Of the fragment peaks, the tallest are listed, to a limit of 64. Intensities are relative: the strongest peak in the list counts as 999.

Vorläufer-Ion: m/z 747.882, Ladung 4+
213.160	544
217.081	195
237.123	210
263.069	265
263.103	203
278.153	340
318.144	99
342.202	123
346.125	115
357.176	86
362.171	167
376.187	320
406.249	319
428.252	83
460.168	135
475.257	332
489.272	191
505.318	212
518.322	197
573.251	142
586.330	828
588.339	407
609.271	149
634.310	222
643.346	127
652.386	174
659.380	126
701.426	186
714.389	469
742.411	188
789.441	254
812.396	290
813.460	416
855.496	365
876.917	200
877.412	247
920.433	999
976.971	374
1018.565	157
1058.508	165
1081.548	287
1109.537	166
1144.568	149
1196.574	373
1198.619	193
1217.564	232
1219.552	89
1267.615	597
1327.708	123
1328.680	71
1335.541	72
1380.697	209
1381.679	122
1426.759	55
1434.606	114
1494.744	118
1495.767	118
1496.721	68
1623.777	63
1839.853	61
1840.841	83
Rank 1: IVFDILATYLSEENLADYEHFVKMK - firm
Mods: none | Elemental formula: C139H210N30O41S | Monoisotopic mass: 2987.4990 Da | Protein: Protein Shroom2 (Shroom2, A2ALU4) | Species: Mus musculus
Marked peaks: 213.160 is b2, 217.081 is internal SE, 263.103 is internal FD, 278.153 is y2, 342.202 is internal DIL, 346.125 is internal SEE, 357.176 is internal ENL, 362.171 is internal VFD, 376.187 is internal FDI, 406.249 is y3, 460.168 is internal SEEN, 475.257 is b4, 489.272 is internal FDIL, 505.318 is y4, 588.339 is b5, 634.310 is y10^2, 652.386 is y5, 701.426 is b6, 789.441 is y6, 812.396 is y13^2, 855.496 is b8-18, 876.917 is y14^2, 877.412 is y14^2 M+1, 920.433 is y15^2, 976.971 is y16^2, 1018.565 is b9-18, 1058.508 is y17^2, 1081.548 is y8, 1196.574 is y9, 1267.615 is y10, 1380.697 is y11, 1623.777 is y13, 1839.853 is y15, 1840.841 is y15 M+1

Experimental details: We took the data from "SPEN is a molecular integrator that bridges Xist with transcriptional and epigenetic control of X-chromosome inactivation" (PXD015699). Sampled organism(s): Mus musculus. Recorded for this sample: material: nuclear extract; extract: GFP-trap immunoprecipitate. The peptides result from digestion with trypsin. Acquisition details: instrument Q Exactive HF-X, fragmentation HCD.